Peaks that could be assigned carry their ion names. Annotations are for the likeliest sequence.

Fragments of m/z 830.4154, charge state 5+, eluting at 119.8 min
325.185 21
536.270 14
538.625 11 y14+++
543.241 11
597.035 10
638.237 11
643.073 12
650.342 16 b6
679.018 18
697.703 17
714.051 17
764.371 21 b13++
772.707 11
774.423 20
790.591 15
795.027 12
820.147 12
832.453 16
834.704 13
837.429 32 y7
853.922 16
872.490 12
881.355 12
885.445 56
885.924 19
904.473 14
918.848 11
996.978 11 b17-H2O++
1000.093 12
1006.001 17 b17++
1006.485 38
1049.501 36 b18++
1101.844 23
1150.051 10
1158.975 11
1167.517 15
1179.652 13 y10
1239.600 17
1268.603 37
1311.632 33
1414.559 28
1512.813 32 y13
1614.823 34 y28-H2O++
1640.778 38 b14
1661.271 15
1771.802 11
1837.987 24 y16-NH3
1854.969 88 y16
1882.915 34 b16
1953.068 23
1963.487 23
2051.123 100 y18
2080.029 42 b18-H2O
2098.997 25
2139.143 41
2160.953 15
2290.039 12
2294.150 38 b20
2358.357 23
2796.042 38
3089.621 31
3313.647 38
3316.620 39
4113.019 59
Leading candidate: SPTHLNHDHDIM(ox)LLELQSPVQLTGYIQTLPLSHNNR
Est. probability: 0.60

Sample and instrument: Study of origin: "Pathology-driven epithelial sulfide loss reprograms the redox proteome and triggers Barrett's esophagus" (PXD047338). Source species: Homo sapiens. Conditions of this sample: material: esophageal biopsy. Digestion enzyme: trypsin. Spectra from timsTOF Pro 2.